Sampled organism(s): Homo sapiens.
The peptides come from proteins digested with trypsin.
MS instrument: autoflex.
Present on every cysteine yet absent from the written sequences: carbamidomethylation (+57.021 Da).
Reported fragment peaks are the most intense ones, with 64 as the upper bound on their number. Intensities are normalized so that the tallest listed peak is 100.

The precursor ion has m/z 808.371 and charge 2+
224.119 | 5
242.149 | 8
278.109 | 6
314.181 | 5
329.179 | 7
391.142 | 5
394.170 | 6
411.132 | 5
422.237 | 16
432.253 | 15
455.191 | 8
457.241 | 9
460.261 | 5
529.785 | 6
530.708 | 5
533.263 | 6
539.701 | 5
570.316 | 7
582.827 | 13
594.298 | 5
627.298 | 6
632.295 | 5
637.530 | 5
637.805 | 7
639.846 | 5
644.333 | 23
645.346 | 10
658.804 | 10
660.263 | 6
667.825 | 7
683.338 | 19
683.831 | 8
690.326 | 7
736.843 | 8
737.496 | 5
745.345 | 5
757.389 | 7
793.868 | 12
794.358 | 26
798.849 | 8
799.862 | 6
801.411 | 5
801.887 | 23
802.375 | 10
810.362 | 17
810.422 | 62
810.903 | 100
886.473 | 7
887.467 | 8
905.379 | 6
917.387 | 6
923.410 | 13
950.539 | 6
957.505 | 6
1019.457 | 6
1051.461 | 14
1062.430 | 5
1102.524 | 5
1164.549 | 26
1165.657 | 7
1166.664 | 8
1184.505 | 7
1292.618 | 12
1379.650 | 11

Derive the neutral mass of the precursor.
Result 1614.727 Da; calc: (m/z − 1.00728) × 2.

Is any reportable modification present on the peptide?
No, there is none to report.

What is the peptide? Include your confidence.
SYCFTANKPDGSIR
Conf.: 99%

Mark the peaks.
644.333 = y6, 683.338 = y12++, 432.253 = y4, 1051.461 = b9-H2O, 1184.505 = b10, 886.473 = y8, 799.862 = precursor-NH3++, 957.505 = y9, 529.785 = y10++, 627.298 = y6-NH3, 411.132 = b3

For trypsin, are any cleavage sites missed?
No missed sites.

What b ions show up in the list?
b3 and b10.

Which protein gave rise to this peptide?
Dolichyl pyrophosphate Glc1Man9GlcNAc2 alpha-1,3-glucosyltransferase (ALG8, Q9BVK2), residues 216 to 229.